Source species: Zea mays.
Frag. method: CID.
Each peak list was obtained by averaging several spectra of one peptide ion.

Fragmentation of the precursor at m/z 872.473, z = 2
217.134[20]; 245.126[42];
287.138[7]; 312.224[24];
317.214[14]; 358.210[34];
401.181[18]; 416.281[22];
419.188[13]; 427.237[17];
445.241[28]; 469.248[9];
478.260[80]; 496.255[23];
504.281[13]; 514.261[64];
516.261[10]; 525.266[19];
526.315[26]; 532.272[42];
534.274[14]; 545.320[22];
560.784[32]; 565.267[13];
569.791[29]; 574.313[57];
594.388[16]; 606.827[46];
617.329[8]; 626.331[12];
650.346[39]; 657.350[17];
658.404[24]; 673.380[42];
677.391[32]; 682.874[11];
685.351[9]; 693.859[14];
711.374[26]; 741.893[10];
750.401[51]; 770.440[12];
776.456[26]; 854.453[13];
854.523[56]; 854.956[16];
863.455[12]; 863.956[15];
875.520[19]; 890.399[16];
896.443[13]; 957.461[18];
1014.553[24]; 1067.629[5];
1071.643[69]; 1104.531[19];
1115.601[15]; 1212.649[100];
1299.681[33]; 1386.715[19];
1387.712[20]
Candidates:
1. MLLSSPTC(cam)PVLEVLGK, very strong, 99%
Order taken from the database: M1-L2, P9-V10, L14-K16
Explained peaks: y11 = 1212.649; b5-H2O = 514.261; y8 = 854.523; y14 2+ = 750.401; y11 2+ = 606.827; b5 = 532.272; b2 = 245.126; y12 2+ = 650.346; b3 = 358.210; y12 = 1299.681; b4 = 445.241; y6 = 658.404; y9 = 1014.553; y5 = 545.320; y4 = 416.281; a2 = 217.134; y13 iso1 = 1387.712; y13 = 1386.715; b8 = 890.399; y10 = 1115.601; precursor-NH3 2+ = 863.956; y3 = 317.214; y13 2+ = 693.859; a5 = 504.281; precursor-H2O 2+ = 863.455; y14-NH3 2+ = 741.893; y13-NH3 2+ = 685.351